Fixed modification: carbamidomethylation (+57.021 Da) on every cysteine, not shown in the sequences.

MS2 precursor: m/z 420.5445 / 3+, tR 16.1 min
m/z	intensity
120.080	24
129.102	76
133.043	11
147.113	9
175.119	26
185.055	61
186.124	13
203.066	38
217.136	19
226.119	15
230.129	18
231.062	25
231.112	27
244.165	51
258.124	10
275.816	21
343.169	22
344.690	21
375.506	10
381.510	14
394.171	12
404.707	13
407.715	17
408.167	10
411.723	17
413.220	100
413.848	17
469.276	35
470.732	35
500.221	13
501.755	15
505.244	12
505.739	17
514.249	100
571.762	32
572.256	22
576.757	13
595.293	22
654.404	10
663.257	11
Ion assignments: F immonium at 120.08, y_1-H2O at 129.10, C(cam) immonium at 133.04, y_1 at 147.11, y_2 at 244.17, b_2-H2O at 258.12, y_7++ at 407.72, y_4 at 469.28, b_9-NH3++ at 500.22, b_6 at 663.26
Sequences that fit:
1. QFST(-18.01)CGKPQPK | 45%
2. QFS(-18.01)TCGKPQPK | 30%
3. another sequence or form | 25%
Neutral mass: 1258.612 Da

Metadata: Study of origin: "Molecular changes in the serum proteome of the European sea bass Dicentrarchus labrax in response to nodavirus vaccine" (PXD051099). Biological source: Dicentrarchus labrax. Sample details: material: blood serum. Protein digestion was performed with trypsin. Source instrument: Orbitrap Exploris 480.